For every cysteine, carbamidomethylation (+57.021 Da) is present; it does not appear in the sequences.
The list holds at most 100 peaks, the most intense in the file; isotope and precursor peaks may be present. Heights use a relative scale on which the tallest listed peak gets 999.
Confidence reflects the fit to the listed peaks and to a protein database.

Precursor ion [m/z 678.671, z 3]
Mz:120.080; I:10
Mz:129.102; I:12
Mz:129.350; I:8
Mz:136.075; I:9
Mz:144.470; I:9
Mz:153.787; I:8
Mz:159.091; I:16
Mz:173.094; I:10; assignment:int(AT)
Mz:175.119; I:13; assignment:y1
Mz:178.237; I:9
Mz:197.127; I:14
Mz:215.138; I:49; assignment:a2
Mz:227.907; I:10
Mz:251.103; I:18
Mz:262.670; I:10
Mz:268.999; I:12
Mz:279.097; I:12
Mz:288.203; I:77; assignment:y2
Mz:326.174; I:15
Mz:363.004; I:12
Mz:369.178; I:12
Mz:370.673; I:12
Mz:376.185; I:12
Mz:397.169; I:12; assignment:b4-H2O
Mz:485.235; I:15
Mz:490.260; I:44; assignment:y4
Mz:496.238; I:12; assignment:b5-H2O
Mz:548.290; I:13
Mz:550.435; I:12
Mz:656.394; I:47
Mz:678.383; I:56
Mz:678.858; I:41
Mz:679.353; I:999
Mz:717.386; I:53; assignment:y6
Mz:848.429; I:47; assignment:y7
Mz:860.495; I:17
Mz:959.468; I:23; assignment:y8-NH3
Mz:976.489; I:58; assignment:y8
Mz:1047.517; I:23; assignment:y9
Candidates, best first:
- ELGDVLGMATAQMNISDLR 90%
Calculated mass: 2032.9922 Da | Share of listed intensity explained: 23% | Cleavages seen: 7 of 18 | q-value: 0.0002 | Source protein: G-protein-signaling modulator 2 (LOC113504072, A0A7E5WP89) | Position in protein: 353-371 | Taxon: Trichoplusia ni | Precursor neutral mass: 2032.991 Da | Residues whose order the peaks leave open: E1-T10, N14-I15, S16-D17

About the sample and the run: Species listed for the study: Spodoptera frugiperda and Trichoplusia ni. The proteins had been digested by trypsin. The peak lists were processed by MaxQuant, which moves fragments of known charge to their 1+ m/z.